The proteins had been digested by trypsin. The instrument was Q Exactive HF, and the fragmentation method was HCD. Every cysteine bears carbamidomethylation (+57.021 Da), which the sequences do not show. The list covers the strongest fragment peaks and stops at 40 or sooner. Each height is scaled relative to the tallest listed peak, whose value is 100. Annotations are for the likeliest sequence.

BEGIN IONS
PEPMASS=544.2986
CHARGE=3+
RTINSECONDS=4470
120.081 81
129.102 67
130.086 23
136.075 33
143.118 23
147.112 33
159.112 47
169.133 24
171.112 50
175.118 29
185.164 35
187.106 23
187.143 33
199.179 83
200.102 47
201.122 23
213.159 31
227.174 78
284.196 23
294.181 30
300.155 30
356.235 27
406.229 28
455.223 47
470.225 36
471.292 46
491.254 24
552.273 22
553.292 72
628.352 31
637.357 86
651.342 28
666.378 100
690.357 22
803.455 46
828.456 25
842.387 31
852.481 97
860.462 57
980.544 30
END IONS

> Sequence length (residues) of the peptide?
Peptide length = 16 residues.

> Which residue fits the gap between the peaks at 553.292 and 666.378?
Observed difference: 113.086. Matching residue: leucine or isoleucine (L/I). Residue mass: 113.084.

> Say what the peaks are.
* 147.112 = y1
* 406.229 = y4
* 553.292 = y5
* 666.378 = y6
* 852.481 = y8
* 980.544 = y9
* 637.357 = y12++
* 200.102 = b2
* 455.223 = b5
* 552.273 = b6
* 651.342 = b7
* 129.102 = y1-H2O
* 130.086 = y1-NH3
* 628.352 = y12-H2O++
* 159.112 = internal SV-CO
* 185.164 = internal VI-CO
* 187.106 = internal SV
* 213.159 = internal VI
* 294.181 = internal PPV
* 120.081 = imm F

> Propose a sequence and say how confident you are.
#1 AQGTPPVQSVIFSATK (high, 99%)